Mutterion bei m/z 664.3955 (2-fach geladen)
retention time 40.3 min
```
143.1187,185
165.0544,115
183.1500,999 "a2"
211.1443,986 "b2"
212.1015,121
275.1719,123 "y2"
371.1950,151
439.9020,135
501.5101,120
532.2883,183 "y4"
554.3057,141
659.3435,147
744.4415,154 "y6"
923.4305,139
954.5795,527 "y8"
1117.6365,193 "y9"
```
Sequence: PLYPIVLWAQK
Conf.: high, 99%
Next best: none close
Molecular formula: C67H102N14O14; Error: +4.9 ppm; Share of listed intensity explained: 72%; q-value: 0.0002; Measured neutral mass: 1326.776 Da; Order not fixed by the main ion series: P1-L2, P4-I5, V6-L7, W8-A9, Q10-K11

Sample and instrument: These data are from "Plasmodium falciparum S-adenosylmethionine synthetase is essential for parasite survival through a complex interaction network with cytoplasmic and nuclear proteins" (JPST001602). Sample details: organism: Plasmodium falciparum; strain: NF54; extract: streptavidin pull-down of biotinylated proteins; method: nanoLC-MS/MS Orbitrap Exploris 480 DDA positive mode. Proteins were cut into peptides with trypsin. Fragmentation: HCD.